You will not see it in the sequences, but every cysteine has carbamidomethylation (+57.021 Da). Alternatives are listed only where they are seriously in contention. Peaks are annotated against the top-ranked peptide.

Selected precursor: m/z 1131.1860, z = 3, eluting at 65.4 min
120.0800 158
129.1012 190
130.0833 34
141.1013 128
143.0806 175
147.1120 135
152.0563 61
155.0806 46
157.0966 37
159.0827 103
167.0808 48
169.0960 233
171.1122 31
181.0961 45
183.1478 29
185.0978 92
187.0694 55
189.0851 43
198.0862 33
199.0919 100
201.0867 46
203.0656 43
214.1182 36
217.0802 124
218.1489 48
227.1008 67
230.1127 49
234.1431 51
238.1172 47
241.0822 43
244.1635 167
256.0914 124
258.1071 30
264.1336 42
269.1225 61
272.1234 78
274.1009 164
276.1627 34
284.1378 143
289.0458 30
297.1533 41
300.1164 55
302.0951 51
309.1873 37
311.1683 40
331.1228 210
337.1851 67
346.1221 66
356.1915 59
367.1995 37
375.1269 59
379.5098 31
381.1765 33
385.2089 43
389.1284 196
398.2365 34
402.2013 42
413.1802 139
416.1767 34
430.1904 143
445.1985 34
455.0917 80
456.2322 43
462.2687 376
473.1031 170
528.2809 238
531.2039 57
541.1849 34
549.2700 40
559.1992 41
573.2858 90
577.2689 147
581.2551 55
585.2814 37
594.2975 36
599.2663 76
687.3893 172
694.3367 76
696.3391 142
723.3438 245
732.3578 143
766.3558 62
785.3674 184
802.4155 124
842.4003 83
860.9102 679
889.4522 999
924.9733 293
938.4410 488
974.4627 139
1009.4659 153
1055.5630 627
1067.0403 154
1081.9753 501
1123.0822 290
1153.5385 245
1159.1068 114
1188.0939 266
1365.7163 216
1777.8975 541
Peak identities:
ion	m/z
y17-H3PO4++	889.4522
y10-H3PO4	1055.5630
y17-H3PO4	1777.8975
y17++	938.4410
y4	462.2687
y18-H3PO4++	924.9733
y10	1153.5385
y14-H2O++	723.3438
y10-H3PO4++	528.2809
internal AP	169.0960
y14-H3PO4	1365.7163
internal SGED	389.1284
y1-H2O	129.1012
y6	785.3674
b2	143.0806
y6-H3PO4	687.3893
internal SGE	274.1009
imm. F	120.0800
y22-H3PO4++	1067.0403
y19++	1009.4659
y10++	577.2689
y14++	732.3578
internal PW	284.1378
internal PWE	413.1802
y1	147.1120
internal AP-CO	141.1013
internal SGE-H2O	256.0914
y7-H3PO4	802.4155
y24-H3PO4++	1159.1068
internal GVD	272.1234
b4-H2O	269.1225
b6	531.2039
internal GE	187.0694
internal GED	302.0951
b3	230.1127
y2	218.1489
internal EA	201.0867
internal GP	155.0806
internal DS	203.0656
internal EALA	385.2089
internal ST	189.0851
internal AAAP	311.1683
internal GV	157.0966
internal AAA	214.1182
b5	416.1767
Putative IDs:
  AASGEDSTEEALAAAAAPWEGGPVPGVDRS[Phospho]PFAK 90%
Mods: phosphorylation on S30
Chemical formula: C144H220N39O54P
Monoisotopic mass: 3390.5405 Da
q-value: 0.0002
Residues whose order the peaks leave open: G4-E5, S7-A15, P18-E20, G21-V24, P25-D28, R29-S30, P31-F32

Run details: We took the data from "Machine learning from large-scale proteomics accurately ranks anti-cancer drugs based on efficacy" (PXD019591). Source species: Homo sapiens. The sample: material: cancer cell line. Peptides were generated by digestion with trypsin. MS instrument: Q Exactive Plus.